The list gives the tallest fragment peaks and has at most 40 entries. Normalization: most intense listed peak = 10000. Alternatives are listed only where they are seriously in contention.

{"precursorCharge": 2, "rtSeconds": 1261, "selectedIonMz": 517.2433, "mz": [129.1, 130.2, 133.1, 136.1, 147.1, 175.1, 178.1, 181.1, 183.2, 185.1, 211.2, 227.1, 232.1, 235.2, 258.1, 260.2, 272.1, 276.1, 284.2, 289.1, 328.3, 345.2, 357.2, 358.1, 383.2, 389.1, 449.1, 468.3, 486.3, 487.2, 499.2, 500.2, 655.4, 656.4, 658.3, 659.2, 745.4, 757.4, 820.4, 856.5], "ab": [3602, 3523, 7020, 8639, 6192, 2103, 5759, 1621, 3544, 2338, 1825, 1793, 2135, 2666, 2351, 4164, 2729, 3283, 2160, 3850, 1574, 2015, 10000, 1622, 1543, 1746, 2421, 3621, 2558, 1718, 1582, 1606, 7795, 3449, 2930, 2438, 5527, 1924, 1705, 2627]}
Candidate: C(+57.02)QC(+57.02)VEPIK (0.99)
Mods: carbamidomethylation on C1 and carbamidomethylation on C3; Elemental formula: C42H72N12O14S2; Error: -1.2 ppm; Intensity explained: 40%; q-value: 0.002; Source protein: Ribonucleases P/MRP protein subunit POP1 (POP1, Q99575); Protein's organism: Homo sapiens; Observed mass: 1032.472 Da; Termini: one end was not made by the enzyme; Residues the ladder does not order: C1-Q2
Fragment annotation: 357.2 y3; 133.1 a1; 147.1 y1; 745.4 y6; 260.2 y2; 289.1 b2; 129.1 y1-H2O; 272.1 b2-NH3; 856.5 y7-NH3; 486.3 y4; 449.1 b3; 358.1 y3+i

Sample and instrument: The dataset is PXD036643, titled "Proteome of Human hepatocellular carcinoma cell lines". Organism(s): Homo sapiens. Experimental condition: run type: fraction series; strain: HCCLM3; material: cultured cells; health: hepatocellular carcinoma; medium: DMEM with 10% fetal bovine serum; extract: whole-cell lysate tryptic peptides, high-pH reversed-phase fractionated; fraction: 1. Proteins were cut into peptides with trypsin. For these measurements the instrument was Q Exactive HF and fragmentation was done by HCD. Fragments were measured at unit resolution, so match them within 0.5 m/z.